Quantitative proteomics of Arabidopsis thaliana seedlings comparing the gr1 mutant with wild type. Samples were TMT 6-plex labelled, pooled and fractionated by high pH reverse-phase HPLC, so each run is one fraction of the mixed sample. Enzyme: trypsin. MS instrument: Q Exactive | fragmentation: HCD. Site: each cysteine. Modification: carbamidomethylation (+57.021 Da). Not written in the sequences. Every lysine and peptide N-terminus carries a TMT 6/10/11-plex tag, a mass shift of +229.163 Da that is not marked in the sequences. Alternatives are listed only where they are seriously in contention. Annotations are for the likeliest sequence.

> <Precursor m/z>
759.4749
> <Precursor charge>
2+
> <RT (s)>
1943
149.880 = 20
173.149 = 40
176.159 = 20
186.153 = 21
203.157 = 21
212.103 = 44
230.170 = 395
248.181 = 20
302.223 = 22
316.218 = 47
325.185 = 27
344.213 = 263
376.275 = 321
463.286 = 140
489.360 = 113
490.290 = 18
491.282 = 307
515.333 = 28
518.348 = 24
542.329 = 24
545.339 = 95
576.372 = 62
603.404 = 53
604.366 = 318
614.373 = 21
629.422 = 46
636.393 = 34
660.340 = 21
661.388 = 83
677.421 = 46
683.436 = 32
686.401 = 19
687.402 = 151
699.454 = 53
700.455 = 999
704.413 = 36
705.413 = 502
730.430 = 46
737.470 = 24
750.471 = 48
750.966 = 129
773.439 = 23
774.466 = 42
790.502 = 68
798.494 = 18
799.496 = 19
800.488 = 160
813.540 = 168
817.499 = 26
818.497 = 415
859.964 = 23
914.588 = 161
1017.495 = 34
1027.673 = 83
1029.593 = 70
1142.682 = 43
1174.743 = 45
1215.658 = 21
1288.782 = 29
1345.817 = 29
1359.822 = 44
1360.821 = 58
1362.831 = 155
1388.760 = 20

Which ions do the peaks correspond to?
y1 +K (376.28), y2 +I (489.36), y3 +N (603.40), y4 +P (700.46), y5 +L (813.54), y6 +T (914.59), y7 +L (1027.67), y8 +F (1174.74), b1 +N (344.21), b2 +F (491.28), b3 +L (604.37), b4 +T (705.41), b5 +L (818.50), b7 +PN (1029.59), b8 +I (1142.68), y4-NH3 (683.44), b4-H2O (687.40), b5-H2O (800.49), a1 (316.22), a2 (463.29), a3 (576.37), a4 (677.42), a5 (790.50), p-H2O(2+) (750.47), p-NH3(2+) (750.97), PN internal (212.10), LPN internal (325.19), intact tag (230.17)

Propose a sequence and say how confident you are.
{"NFLTLPNIK": "99%"}

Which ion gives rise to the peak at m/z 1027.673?
Peak m/z 1027.673 -> y7: the last 7 residues (LTLPNIK), charge 1+.

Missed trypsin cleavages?
None.

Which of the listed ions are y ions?
y1, y2, y3, y4, y5, y6, y7 and y8.